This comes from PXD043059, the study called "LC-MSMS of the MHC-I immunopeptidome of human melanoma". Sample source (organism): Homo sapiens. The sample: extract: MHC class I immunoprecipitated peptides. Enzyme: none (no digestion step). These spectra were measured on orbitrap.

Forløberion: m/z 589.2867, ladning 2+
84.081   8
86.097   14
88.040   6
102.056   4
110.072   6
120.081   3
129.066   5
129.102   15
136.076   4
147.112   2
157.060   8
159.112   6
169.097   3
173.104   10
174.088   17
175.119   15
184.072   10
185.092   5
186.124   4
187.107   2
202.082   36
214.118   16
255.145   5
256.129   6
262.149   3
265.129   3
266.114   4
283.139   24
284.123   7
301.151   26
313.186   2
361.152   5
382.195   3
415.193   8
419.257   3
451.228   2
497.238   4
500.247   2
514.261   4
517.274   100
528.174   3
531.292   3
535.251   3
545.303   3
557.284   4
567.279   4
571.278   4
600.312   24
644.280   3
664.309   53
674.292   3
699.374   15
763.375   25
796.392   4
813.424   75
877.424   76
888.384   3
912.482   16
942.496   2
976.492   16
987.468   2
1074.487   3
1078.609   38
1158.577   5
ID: NSVNVM[+15.9949]PSASR
How sure: 99%
Formula: C46H80N16O18S | Mass error: +2.7 ppm | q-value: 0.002 | From protein: Cullin-7 (CUL7, Q14999) | Protein positions: 921-931 | Taxon: Homo sapiens | Precursor neutral mass: 1176.559 Da | Order not shown by the fragments: N1-S2, P7-A9
Peak assignments:
  159.11 int(SV-28)
  169.10 int(SV-18)
  174.09 a2
  175.12 y1
  184.07 b2-18
  185.09 int(PS)
  186.12 int(VN-28)
  187.11 int(SV)
  202.08 b2
  214.12 int(VN)
  256.13 int(PSA)
  262.15 y2
  283.14 b3-18
  284.12 b3-17
  301.15 b3
  313.19 int(VNV)
  361.15 int(NVM[+15.9949])
  382.20 y7^2+
  415.19 b4
  497.24 b5-17
  500.25 y5-17
  514.26 b5
  517.27 y5
  557.28 p-64^2+
  600.31 y6-64
  644.28 b6-17
  664.31 y6
  763.38 y7
  813.42 y8-64
  877.42 y8
  976.49 y9